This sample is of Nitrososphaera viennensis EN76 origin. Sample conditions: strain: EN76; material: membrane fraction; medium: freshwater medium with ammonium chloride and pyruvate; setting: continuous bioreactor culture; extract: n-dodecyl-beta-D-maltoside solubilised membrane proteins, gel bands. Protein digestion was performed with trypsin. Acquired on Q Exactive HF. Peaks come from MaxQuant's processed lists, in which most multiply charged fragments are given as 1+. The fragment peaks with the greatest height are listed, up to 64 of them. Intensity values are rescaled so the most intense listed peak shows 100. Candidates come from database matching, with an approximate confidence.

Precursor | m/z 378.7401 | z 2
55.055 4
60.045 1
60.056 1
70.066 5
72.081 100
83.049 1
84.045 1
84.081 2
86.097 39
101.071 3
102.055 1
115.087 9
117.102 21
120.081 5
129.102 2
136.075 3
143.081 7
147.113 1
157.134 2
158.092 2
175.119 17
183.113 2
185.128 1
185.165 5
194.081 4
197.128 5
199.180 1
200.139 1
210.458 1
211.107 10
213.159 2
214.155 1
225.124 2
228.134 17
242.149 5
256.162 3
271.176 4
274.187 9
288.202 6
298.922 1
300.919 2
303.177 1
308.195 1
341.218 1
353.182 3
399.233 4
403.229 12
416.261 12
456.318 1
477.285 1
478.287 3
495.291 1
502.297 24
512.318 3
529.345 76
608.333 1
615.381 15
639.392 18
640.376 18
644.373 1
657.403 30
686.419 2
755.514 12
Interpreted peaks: 175.119 -> y1 +R, 303.177 -> y2 +Q, 416.261 -> y3 +I, 529.345 -> y4 +I, 228.134 -> b3 +GVA, 341.218 -> b4 +I, 158.092 -> y1-NH3, 399.233 -> y3-NH3, 512.318 -> y4-NH3, 129.102 -> a2, 200.139 -> a3, 157.134 -> internal-AI-CO, 185.128 -> internal-AI, 214.155 -> internal-IQ-CO, 242.149 -> internal-IQ, 72.081 -> immonium V, 84.045 -> immonium Q-NH3, 86.097 -> immonium L/I, 101.071 -> immonium Q
Sequence: GVAIIQR
ID confidence: 0.80
Also possible: VGAIIQR (0.15)
Two adjacent residues could be the other way round.